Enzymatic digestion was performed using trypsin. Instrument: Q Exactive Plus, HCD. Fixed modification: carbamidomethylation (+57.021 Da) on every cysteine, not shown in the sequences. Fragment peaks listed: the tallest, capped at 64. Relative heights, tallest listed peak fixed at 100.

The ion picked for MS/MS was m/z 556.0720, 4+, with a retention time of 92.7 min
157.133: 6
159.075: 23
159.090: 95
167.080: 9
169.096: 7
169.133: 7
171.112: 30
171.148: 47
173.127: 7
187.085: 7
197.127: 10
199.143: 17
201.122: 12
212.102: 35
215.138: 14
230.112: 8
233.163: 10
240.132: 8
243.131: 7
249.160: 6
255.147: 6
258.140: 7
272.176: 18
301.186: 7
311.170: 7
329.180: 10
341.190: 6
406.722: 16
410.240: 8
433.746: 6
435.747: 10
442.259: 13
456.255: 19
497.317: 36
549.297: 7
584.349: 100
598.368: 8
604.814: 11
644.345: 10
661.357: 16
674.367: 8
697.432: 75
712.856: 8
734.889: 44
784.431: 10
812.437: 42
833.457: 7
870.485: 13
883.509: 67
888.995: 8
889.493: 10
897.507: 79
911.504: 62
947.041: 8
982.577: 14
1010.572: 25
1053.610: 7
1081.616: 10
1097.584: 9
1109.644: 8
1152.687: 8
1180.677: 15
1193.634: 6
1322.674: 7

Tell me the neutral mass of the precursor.
Subtract 1.00728 from the m/z and multiply the result by 4: 2220.259 Da.

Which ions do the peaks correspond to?
y4	497.32
y4^2	249.16
y5 +S	584.35
y6 +I	697.43
y7 +W	883.51
y7^2	442.26
y8 +V	982.58
y9 +A	1053.61
y16^2	897.51
y17^2 +V	947.04
b2 +GT	159.08
b3 +A	230.11
b4 +V	329.18
b18^2	911.50
y7-NH3^2	433.75
y16-NH3^2	889.00
b3-H2O	212.10
b4-H2O	311.17
b5-H2O	410.24
b14-NH3^2	661.36
a4	301.19
int. AP	169.10
int. VP-CO	169.13
int. AV	171.11
int. VV-CO	171.15
int. IS-CO	173.13
int. VP	197.13
int. VV	199.14
int. IS	201.12
int. APA	240.13
int. SPR	341.19
int. PGVRYA	644.35
W immonium	159.09
y16-NH3^2+i	889.49

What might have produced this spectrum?
GTAVVPGVRYAPAVWISPRPK, 0.99